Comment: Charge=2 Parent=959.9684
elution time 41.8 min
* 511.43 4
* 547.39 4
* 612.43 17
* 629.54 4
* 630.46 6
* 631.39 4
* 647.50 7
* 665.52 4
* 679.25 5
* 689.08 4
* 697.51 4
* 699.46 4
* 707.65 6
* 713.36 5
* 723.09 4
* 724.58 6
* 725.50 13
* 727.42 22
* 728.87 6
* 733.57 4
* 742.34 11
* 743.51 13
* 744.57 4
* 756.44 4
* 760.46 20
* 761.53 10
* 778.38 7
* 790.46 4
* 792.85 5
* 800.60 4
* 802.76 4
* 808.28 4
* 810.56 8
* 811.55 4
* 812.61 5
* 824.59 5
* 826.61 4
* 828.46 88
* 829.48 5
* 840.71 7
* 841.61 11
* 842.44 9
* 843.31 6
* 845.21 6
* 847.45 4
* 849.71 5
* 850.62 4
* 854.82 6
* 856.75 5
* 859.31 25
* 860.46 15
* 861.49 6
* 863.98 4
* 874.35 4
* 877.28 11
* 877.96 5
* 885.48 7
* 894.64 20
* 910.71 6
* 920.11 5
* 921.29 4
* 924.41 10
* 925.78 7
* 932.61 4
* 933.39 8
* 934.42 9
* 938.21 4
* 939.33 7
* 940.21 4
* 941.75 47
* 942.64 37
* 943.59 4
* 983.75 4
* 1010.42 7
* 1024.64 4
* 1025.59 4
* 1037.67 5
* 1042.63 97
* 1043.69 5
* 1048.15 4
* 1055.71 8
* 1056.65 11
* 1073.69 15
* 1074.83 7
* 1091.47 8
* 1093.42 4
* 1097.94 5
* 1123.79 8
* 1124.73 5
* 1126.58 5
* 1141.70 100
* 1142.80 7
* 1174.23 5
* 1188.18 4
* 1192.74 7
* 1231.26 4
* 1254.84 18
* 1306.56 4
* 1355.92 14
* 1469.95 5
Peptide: STFNNTIVTITDTHGNAI
Conf.: near certain
Other candidates: none close
Formula: C82H131N23O30 | Matched intensity: 51% | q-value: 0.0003 | From protein: Small ribosomal subunit protein uS11 (rpsK, P04969) | Location: 27-44 | Protein's organism: Bacillus subtilis | Specificity: one end was not made by the enzyme | Order not shown by the fragments: S1-N4, H14-A17
Assigned peaks: 511.43: y5, 612.43: y6, 727.42: y7, 828.46: y8, 941.75: y9, 1042.63: y10, 1141.70: y11, 1254.84: y12, 1355.92: y13, 1469.95: y14, 665.52: b6, 778.38: b7, 1192.74: b11, 894.64: b17++, 810.56: y8-H2O, 1024.64: y10-H2O, 547.39: b5-NH3, 760.46: b7-H2O, 1073.69: b10-H2O, 829.48: y8 isotope, 1043.69: y10 isotope, 1074.83: b10-H2O isotope, 1142.80: y11 isotope

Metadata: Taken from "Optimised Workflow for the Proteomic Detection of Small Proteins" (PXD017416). Source organism: Bacillus subtilis subsp. subtilis str. 168. Sample conditions: strain: 168 trp+; material: cells (intracellular proteins); extract: Arg-C digest; method: LTQ Orbitrap Elite, CID. Fragmented using CID. Expect fragment mass errors of up to 0.5 m/z.